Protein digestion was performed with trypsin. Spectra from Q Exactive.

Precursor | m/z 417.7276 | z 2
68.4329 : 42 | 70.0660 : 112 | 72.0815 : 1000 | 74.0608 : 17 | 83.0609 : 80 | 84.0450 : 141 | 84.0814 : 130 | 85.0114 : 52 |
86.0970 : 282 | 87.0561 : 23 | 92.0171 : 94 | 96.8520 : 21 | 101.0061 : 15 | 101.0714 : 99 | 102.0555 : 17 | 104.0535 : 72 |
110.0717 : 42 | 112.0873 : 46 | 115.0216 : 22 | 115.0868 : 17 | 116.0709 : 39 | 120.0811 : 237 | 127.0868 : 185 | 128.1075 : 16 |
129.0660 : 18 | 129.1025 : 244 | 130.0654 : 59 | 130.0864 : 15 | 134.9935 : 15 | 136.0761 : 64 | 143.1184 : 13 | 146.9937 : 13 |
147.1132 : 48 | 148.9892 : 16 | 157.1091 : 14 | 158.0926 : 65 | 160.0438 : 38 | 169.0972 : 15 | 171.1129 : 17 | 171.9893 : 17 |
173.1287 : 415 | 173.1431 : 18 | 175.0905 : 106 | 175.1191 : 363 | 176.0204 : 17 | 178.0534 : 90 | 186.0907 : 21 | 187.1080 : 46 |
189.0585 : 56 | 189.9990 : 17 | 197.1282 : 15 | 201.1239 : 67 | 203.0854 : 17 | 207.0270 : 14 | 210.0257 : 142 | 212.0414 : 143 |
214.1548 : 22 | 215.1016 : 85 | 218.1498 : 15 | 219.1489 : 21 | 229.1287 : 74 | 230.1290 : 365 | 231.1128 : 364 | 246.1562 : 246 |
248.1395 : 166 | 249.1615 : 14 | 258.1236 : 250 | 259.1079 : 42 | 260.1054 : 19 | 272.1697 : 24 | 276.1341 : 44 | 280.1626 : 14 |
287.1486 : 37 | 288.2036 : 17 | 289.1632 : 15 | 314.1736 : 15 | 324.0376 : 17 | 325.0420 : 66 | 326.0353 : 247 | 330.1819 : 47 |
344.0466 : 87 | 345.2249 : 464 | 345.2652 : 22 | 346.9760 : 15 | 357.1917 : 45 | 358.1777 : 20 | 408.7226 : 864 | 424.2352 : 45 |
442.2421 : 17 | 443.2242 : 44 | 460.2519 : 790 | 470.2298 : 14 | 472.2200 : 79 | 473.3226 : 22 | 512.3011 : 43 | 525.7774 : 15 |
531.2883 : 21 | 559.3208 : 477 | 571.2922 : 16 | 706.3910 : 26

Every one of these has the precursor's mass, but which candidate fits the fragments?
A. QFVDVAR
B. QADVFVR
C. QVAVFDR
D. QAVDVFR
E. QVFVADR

Best fit: A
Totals of matched b and y ions: 8 for A, 2 for B, 2 for C, 2 for D and 3 for E.

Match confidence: high
Ion assignments: 175.12 y1; 246.16 y2; 345.22 y3; 460.25 y4; 559.32 y5; 280.16 y5²⁺; 706.39 y6; 276.13 b2; 157.11 y1-H2O; 158.09 y1-NH3; 229.13 y2-NH3; 442.24 y4-H2O; 443.22 y4-NH3; 258.12 b2-H2O; 259.11 b2-NH3; 357.19 b3-H2O; 358.18 b3-NH3; 472.22 b4-H2O; 571.29 b5-H2O; 101.07 a1; 248.14 a2; 408.72 precursor-H2O²⁺; 143.12 int(VA-CO); 171.11 int(VA); 187.11 int(VD-CO); 215.10 int(VD); 314.17 int(VDV); 72.08 V immonium; 84.05 Q-NH3 immonium; 112.09 R-NH3 immonium; 120.08 F immonium